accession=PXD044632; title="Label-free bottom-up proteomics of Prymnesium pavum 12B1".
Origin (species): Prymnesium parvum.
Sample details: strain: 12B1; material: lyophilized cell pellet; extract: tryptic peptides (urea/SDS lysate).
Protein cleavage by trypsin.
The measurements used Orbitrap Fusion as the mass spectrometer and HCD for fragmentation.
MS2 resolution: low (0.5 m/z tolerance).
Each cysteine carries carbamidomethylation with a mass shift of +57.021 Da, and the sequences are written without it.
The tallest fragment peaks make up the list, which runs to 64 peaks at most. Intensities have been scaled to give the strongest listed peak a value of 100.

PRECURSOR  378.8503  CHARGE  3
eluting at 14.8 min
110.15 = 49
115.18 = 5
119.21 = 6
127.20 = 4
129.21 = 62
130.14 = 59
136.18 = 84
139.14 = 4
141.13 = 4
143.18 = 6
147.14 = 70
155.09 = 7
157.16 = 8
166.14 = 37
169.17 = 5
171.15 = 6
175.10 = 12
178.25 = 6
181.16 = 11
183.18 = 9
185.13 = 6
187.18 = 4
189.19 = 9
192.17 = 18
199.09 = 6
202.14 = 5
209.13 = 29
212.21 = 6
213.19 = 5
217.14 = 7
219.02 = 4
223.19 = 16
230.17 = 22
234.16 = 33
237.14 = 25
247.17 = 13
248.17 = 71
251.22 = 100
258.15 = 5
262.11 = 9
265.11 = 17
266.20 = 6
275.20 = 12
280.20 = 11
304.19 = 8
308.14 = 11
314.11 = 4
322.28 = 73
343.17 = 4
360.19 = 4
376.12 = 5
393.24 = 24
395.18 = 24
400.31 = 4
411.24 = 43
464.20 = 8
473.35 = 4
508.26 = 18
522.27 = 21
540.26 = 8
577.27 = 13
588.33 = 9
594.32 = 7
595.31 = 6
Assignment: IHAADSEYTK
Confidence in the match: 99%
Modifications: none; Chemical formula: C49H75N13O18; Monoisotopic mass: 1133.5353 Da; Error: -5.5 ppm; Explained intensity: 57%; Organism: Prymnesium parvum; Neutral mass: 1133.529 Da
Peak identities: immonium H (110.15); y1-H2O (129.21); immonium Y (136.18); y1 (147.14); a2 (223.19); y2-H2O (230.17); y2 (248.17); b2 (251.22); b3-H2O (304.19); b3 (322.28); b4 (393.24); y3 (411.24); b5 (508.26); y4-H2O (522.27); y4 (540.26); b6-H2O (577.27)